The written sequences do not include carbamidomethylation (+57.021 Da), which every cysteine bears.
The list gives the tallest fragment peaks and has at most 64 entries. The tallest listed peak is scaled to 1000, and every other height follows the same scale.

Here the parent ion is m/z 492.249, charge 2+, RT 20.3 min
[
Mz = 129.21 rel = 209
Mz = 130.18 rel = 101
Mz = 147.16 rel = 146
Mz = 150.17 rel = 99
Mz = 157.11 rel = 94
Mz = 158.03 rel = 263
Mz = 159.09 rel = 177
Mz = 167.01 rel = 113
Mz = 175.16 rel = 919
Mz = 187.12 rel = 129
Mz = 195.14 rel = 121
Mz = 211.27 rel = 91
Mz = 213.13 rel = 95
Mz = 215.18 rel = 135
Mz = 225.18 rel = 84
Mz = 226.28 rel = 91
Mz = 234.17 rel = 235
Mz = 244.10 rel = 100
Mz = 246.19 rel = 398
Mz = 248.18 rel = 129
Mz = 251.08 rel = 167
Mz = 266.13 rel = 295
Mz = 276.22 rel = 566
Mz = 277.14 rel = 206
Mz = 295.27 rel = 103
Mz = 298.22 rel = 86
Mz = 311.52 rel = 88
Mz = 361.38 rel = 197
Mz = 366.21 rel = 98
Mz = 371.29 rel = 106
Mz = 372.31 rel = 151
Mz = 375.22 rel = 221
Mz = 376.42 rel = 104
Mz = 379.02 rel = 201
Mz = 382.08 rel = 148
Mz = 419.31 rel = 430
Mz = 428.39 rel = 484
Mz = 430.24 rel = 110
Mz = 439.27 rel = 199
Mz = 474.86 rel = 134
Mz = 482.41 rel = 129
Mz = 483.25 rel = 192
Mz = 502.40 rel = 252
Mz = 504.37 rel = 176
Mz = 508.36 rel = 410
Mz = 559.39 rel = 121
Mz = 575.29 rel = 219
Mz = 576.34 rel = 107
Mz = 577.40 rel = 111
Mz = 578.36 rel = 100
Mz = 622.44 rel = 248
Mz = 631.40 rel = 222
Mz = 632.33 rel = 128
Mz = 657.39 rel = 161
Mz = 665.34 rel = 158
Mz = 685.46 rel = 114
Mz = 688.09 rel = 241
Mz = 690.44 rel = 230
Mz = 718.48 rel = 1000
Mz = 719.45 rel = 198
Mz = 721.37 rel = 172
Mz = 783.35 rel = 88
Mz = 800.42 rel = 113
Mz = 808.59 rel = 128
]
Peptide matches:
- AGHSELVDR, probability 0.99
Modified residues: none
Explained intensity: 35%
Bond coverage: 5 of 8
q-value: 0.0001
Peak annotations: 129.21 is b2, 175.16 is y1, 248.18 is b3-H2O, 266.13 is b3, 371.29 is y3-H2O, 419.31 is y7-H2O^2, 428.39 is y7^2, 483.25 is p-H2O^2, 502.40 is y4, 631.40 is y5, 718.48 is y6, 719.45 is y6 M+1

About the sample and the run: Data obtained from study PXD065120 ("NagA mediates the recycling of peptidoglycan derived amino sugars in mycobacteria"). The sample comes from Mycolicibacterium smegmatis. Experimental condition: material: whole cells; medium: Middlebrook 7H9; time: mid-exponential phase (OD600 0.8); genotype: wild type. Protease: trypsin. Acquisition instrument: Orbitrap Fusion. Expect fragment mass errors of up to 0.5 m/z.